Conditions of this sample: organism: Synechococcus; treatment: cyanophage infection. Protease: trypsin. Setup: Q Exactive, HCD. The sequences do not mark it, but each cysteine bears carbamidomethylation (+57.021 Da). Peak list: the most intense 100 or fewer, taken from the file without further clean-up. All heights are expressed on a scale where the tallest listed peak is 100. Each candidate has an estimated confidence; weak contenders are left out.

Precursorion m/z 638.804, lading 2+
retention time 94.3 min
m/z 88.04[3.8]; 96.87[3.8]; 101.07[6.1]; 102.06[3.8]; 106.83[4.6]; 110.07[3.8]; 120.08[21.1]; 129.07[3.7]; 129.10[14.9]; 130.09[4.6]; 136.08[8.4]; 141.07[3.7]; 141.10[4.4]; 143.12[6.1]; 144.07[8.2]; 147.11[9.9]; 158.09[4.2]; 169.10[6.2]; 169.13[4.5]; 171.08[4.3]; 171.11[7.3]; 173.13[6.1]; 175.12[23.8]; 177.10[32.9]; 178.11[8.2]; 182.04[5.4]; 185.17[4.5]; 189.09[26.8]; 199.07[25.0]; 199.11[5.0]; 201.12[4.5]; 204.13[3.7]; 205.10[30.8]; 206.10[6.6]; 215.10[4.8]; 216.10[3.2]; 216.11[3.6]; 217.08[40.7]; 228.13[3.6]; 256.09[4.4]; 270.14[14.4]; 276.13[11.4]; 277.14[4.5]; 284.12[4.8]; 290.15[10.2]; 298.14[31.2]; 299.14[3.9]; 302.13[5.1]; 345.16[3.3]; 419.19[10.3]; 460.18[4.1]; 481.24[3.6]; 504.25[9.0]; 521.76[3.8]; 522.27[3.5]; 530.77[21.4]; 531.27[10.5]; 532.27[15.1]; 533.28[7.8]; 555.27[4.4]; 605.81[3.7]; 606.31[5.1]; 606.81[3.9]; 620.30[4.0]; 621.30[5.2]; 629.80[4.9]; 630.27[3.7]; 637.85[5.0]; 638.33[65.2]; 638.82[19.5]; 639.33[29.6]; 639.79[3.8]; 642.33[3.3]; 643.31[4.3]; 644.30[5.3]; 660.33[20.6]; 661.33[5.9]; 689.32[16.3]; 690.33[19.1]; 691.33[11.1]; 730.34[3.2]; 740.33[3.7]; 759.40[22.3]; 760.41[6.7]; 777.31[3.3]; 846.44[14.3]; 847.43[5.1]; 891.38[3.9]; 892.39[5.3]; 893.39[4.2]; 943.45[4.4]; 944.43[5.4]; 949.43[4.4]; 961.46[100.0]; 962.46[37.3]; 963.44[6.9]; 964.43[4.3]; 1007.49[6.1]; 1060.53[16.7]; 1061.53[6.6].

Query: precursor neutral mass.
The neutral mass is 1275.593 Da, from (m/z − 1.00728) × 2.

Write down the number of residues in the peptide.
Length: 11 residues.

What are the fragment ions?
175.12 = y1; 290.15 = y2; 419.19 = y3; 532.27 = y4; 660.33 = y5; 759.40 = y6; 846.44 = y7; 961.46 = y8; 481.24 = y8^2+; 1060.53 = y9; 530.77 = y9^2+; 217.08 = b2; 158.09 = y1-NH3; 643.31 = y5-NH3; 943.45 = y8-H2O; 944.43 = y8-NH3; 521.76 = y9-H2O^2+; 199.07 = b2-H2O; 298.14 = b3-H2O; 88.04 = a1; 189.09 = a2; 629.80 = prec-H2O^2+; 173.13 = int TV-CO; 201.12 = int TV; 215.10 = int VN(+0.98); 228.13 = int VQ; 284.12 = int VN(+0.98)S-H2O; 302.13 = int VN(+0.98)S; 101.07 = immonium Q; 102.06 = immonium E; 299.14 = b3-H2O iso1; 522.27 = y9-H2O^2+ iso1; 531.27 = y9^2+ iso1; 533.28 = y4 iso1; 661.33 = y5 iso1; 760.41 = y6 iso1; 847.43 = y7 iso1; 962.46 = y8 iso1; 1061.53 = y9 iso1

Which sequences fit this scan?
DTVN(+0.98)SVQLEDR
P(correct): 0.99
Lower-ranked matches: none close

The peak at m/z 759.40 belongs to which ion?
m/z 759.40, ion y6, the last 6 residues (VQLEDR), charge 1+.

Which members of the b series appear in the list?
b2.